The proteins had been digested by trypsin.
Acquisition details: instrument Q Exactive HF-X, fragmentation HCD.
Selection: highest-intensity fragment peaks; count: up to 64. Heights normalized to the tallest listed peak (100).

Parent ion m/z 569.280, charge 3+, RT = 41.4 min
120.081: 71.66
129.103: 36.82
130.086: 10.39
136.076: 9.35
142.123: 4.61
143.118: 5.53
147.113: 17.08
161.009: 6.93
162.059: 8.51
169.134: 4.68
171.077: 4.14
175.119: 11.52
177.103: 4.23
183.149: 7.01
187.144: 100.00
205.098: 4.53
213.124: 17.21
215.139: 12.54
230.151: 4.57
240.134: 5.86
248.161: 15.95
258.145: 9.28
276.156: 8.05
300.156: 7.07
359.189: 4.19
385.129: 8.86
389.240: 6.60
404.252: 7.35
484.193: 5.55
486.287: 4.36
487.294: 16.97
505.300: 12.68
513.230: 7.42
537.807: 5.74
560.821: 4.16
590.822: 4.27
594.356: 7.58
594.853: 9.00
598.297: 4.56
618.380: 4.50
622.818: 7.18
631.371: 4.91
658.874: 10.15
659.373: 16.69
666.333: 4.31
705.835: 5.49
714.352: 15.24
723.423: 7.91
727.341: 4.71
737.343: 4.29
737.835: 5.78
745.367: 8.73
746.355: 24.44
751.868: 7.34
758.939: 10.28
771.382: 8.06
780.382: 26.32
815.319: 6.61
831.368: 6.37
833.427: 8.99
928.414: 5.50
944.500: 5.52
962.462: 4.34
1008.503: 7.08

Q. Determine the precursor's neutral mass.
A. 1704.818 Da. Working: subtract the proton mass 1.00728 from the m/z, then multiply by 3.

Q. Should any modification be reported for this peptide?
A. Yes, the peptide has carbamidomethylation on C3 and oxidation on M9.

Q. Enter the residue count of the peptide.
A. Peptide length = 15 residues.

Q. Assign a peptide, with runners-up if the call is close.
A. TIC(cam)SHVENM(ox)ITGVTK (0.99)

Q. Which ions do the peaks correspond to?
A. 129.103 [y1-H2O] | 130.086 [y1-NH3] | 147.113 [y1] | 187.144 [a2] | 215.139 [b2] | 230.151 [y2-H2O] | 240.134 [internal TGV-H2O] | 248.161 [y2] | 258.145 [internal TGV] | 385.129 [internal C(cam)SH] | 404.252 [y4] | 487.294 [y5-H2O] | 505.300 [y5] | 590.822 [y11-CH4SO^2] | 618.380 [y6] | 622.818 [y11^2] | 666.333 [y12^2] | 714.352 [y13-CH4SO^2] | 737.343 [y13-H2O^2] | 737.835 [y13-NH3^2] | 746.355 [y13^2] | 944.500 [y9-CH4SO] | 1008.503 [y9]

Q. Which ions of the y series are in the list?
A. y1, y2, y4, y5, y6, y9, y11, y12 and y13.

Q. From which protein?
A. Large ribosomal subunit protein uL6 alpha-beta domain-containing protein (Esi_0010_0136, D8LC26), residues 70 to 84.

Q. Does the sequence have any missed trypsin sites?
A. No, none.